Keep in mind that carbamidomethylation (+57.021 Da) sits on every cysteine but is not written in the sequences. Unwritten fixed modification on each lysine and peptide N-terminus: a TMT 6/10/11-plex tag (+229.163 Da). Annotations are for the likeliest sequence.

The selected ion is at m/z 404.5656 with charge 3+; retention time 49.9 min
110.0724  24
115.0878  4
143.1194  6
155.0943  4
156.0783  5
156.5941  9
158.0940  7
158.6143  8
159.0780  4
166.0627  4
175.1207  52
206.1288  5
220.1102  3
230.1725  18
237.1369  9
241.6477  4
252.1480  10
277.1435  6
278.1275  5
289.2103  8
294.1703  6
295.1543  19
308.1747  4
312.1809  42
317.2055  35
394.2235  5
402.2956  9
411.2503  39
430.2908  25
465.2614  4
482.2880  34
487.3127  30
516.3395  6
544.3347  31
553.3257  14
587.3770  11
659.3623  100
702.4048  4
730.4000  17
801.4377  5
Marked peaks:
659.3623,b5
175.1207,y1
312.1809,y2
411.2503,y3
317.2055,b1
482.2880,y4
544.3347,b4
487.3127,b3
430.2908,b2
110.0724,immonium H
295.1543,y2-NH3
230.1725,whole tag
730.4000,b6
553.3257,y5
402.2956,a2
156.5941,y2++
237.1369,internal VH
289.2103,a1
158.0940,y1-NH3
516.3395,a4
294.1703,y2-H2O
206.1288,y3++
394.2235,y3-NH3
801.4377,b7
241.6477,y4++
702.4048,a6
465.2614,y4-NH3
308.1747,internal AVH
Hits:
* SLGGDAAVHR - very strong, 99%
Calculated monoisotopic mass: 1210.6621 Da | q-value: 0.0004 | From protein: Dihydropteroate synthase (Dhaf_0151, B8FZD6) | Order not shown by the fragments: none

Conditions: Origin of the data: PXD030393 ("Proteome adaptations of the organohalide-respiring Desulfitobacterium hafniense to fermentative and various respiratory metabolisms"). The material is from Desulfitobacterium hafniense DCB-2. Experimental condition: strain: DCB-2; material: cells; extract: OFF-Gel peptide fraction; fraction: 10. Proteins were cut into peptides with trypsin. Spectra were recorded on Orbitrap Fusion Lumos using HCD fragmentation.